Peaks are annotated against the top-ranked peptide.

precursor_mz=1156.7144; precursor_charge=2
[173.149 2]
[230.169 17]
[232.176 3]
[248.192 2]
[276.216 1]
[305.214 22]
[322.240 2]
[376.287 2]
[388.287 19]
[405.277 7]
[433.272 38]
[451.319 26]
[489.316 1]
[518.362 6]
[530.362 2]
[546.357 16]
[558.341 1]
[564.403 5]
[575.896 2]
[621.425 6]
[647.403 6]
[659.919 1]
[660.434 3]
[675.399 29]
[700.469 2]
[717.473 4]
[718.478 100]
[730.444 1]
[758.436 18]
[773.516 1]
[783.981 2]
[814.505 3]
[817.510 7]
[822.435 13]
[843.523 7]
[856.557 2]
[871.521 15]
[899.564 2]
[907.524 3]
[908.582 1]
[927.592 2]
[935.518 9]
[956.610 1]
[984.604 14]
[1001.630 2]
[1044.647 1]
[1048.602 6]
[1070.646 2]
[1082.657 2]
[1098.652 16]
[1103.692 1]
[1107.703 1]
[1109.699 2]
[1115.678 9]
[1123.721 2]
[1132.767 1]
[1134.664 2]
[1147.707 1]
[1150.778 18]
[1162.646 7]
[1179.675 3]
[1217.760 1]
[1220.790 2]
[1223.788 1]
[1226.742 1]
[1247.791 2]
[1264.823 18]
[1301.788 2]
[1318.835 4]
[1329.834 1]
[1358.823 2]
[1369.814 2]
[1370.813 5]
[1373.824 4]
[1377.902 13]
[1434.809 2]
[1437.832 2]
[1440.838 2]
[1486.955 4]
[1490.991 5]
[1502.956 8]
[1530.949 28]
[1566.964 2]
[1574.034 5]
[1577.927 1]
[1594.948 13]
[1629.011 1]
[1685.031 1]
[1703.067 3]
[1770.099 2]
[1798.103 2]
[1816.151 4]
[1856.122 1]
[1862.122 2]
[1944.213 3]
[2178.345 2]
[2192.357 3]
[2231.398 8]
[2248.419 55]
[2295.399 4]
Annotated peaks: 305.21: tag ion | 405.28: a1+ | 433.27: b1+ | 451.32: y1+ | 518.36: a2+ | 530.36: int(K[TMTpro]P) | 546.36: b2+ | 564.40: y2+ | 621.43: y3+ | 647.40: a3+ | 660.43: int(LNK[TMTpro]) | 675.40: b3+ | 700.47: y4-H2O+ | 718.48: y4+ | 758.44: b4-CH4SO+ | 773.52: int(ILNK[TMTpro]) | 822.44: b4+ | 871.52: b5-CH4SO+ | 907.52: a5+ | 935.52: b5+ | 984.60: b6-CH4SO+ | 1048.60: b6+ | 1098.65: b7-CH4SO+ | 1147.71: p-H2O++ | 1150.78: y5+ | 1162.65: b7+ | 1247.79: y6-NH3+ | 1264.82: y6+ | 1377.90: y7+ | 1490.99: y8+ | 1530.95: b8-CH4SO+ | 1574.03: y9-CH4SO+ | 1577.93: b8-NH3+ | 1594.95: b8+ | 1685.03: b10-CH4SO+ | 1703.07: y10-CH4SO+ | 1798.10: b11-CH4SO+ | 1816.15: y11-CH4SO+
Top candidate: [TMTpro]-QLEM[Oxidation]ILNK[TMTpro]PGLK[TMTpro]
Reliability: confident
PTMs: a TMTpro tag on the N-terminus, oxidation on M4, a TMTpro tag on K8 and a TMTpro tag on K12; Formula: C86[13C]21H185N19[15N]6O27S; Monoisotopic mass: 2311.4119 Da; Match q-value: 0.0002; Neutral mass: 2311.414 Da; Residues the ladder does not order: none

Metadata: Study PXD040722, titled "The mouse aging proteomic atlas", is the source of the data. The sample was taken from Mus musculus. Conditions of this sample: strain: C57BL/6J; genotype: wild type; mixed in run: ages 6, 15, 24 and 30 months. Protease: trypsin. Mass spectrometer used: Orbitrap Fusion Lumos.